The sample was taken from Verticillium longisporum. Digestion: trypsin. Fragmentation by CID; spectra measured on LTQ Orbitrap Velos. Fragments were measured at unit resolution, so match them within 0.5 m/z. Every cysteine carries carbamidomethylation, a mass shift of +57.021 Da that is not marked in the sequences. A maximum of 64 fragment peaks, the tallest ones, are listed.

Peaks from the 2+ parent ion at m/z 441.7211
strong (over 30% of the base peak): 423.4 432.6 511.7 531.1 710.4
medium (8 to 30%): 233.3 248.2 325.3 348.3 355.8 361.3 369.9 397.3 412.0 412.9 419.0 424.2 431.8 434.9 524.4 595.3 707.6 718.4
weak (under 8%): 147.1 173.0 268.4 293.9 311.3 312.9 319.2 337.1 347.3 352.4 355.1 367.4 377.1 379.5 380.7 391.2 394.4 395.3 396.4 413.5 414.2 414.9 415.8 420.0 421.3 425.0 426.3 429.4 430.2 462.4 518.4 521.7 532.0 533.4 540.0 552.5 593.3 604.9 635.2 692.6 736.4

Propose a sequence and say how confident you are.
GDWYLTK (confident, 99%)

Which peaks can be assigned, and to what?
{"y_1": 147.1, "y_2": 248.2, "y_3": 361.3, "y_4": 524.4, "y_5": 710.4, "y_5²⁺": 355.8, "b_2": 173.0, "b_5": 635.2, "b_6": 736.4, "b_6-H2O": 718.4, "precursor-H2O²⁺": 432.6}

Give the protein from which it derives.
L-threo-3-deoxy-hexylosonate aldolase like protein (HYQ45_012415, A0A8I2ZEN1), residues 328 to 334 (shared; other genes: 3).